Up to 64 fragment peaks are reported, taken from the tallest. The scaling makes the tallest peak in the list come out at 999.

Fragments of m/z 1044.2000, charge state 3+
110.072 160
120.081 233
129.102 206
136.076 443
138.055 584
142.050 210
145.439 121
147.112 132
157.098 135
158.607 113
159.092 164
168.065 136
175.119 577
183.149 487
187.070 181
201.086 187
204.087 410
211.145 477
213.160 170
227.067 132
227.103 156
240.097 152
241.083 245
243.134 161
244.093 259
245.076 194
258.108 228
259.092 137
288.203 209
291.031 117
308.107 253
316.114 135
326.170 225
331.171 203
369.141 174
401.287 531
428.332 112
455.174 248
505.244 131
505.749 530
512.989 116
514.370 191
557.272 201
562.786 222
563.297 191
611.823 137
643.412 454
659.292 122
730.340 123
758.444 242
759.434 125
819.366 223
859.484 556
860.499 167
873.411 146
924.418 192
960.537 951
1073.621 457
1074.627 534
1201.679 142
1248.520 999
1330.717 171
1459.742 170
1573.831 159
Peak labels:
175.12 y1
288.20 y2
401.29 y3
514.37 y4
643.41 y5
758.44 y6
859.48 y7
960.54 y8
1073.62 y9
1201.68 y10
1330.72 y11
1459.74 y12
331.17 b3
557.27 b5
819.37 b7
1248.52 b10
183.15 internal-PL-28
211.15 internal-PL
213.16 internal-LV
227.07 internal-DE-18
227.10 internal-PE
240.10 internal-EQ-18
241.08 internal-EE-18
243.13 internal-LE
244.09 internal-QD
245.08 internal-DE
258.11 internal-EQ
259.09 internal-EE
326.17 internal-DPL
120.08 imm(F)
159.09 imm(W)
1074.63 y9+i
Best hit: SSRPEFDWQDPLVLEEQLTTDEILIR via the M+1 peak
Certainty: 90%
Formula: C139H217N35O47; Matched intensity: 61%; Bonds covered: 16 of 25; Protein match: Glutaryl-CoA dehydrogenase, mitochondrial (GCDH, Q92947); Protein positions: 43-68; Protein's organism: Homo sapiens; Precursor neutral mass: 3129.578 Da (M+1 peak); Order taken from the database: S1-R3, P4-E5, F6-D7, W8-D10, P11-L14

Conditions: The sample under study is from Homo sapiens. Recorded for this sample: material: ejaculated spermatozoa. The proteins underwent trypsin digestion. The fragments were produced by HCD.